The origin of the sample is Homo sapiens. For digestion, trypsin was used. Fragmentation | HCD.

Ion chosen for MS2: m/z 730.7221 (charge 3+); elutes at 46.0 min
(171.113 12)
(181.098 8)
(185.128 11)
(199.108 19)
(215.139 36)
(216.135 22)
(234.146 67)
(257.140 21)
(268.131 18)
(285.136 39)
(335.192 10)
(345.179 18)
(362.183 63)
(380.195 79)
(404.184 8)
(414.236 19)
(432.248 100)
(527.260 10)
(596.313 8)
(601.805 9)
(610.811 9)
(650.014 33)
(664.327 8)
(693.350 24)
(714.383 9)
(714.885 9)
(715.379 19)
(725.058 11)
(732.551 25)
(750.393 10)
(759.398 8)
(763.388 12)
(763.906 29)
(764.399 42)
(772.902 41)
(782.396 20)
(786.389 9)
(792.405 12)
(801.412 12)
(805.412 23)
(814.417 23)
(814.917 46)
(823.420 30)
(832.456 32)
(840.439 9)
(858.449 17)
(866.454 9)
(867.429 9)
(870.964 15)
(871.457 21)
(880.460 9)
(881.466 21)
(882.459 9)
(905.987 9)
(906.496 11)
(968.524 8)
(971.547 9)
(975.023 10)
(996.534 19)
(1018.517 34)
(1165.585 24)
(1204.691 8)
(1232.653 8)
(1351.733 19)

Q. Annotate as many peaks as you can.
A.
432.248,y4
380.195,b3
234.146,y2
362.183,b3-H2O
814.917,b13-NH3²⁺
772.902,b12²⁺
285.136,int(HF)
215.139,a2
650.014,y16³⁺
832.456,y14²⁺
823.420,b13²⁺
763.906,y13²⁺
814.417,b13-H2O²⁺
216.135,y2-H2O
871.457,b14-NH3²⁺
257.140,int(HF-CO)
414.236,y4-H2O
199.108,int(PT)
715.379,b11²⁺
870.964,b14-H2O²⁺
171.113,int(PT-CO)
763.388,b6
725.058,prec-NH3³⁺
906.496,y15²⁺ iso1
527.260,b4
335.192,y3
601.805,b9-NH3²⁺
882.459,b7-H2O
971.547,y9
714.885,y12²⁺ iso1
714.383,y12²⁺
905.987,y15²⁺
664.327,b5
181.098,int(PT-H2O)

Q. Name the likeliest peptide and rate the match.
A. EIHFHVHRYPIDTLPTSK
Certainty: near certain
Other contenders: none